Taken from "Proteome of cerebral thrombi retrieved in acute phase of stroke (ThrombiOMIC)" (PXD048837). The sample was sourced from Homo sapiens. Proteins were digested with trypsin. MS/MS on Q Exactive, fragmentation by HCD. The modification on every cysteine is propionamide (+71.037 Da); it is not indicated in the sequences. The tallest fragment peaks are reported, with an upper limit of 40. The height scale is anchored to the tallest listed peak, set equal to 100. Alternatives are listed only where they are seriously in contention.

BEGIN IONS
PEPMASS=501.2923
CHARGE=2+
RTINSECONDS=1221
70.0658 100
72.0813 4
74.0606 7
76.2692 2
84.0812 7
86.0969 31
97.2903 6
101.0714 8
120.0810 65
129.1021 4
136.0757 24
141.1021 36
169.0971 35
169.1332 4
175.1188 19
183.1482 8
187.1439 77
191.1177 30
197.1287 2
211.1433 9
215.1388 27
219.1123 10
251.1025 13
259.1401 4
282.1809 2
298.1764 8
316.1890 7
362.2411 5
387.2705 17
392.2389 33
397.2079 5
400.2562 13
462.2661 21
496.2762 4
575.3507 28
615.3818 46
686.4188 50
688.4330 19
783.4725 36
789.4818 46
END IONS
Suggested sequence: FAPALDVIR, very strong
Mods: none | Elemental formula: C47H76N12O12 | Monoisotopic mass: 1000.5706 Da | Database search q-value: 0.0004 | Source protein: Endothelial cell-selective adhesion molecule (ESAM, Q96AP7) | Measured neutral mass: 1000.570 Da
Fragment ions: [(70.0658, "imm P"), (72.0813, "imm V"), (86.0969, "imm L/I"), (120.0810, "imm F"), (141.1021, "int(AP-CO)"), (169.0971, "int(AP)"), (175.1188, "y(1)"), (191.1177, "a(2)"), (219.1123, "b(2)"), (282.1809, "int(PAL)"), (387.2705, "y(3)"), (392.2389, "y(7)++"), (397.2079, "int(PALD)"), (496.2762, "int(PALDV)"), (615.3818, "y(5)"), (686.4188, "y(6)"), (783.4725, "y(7)")]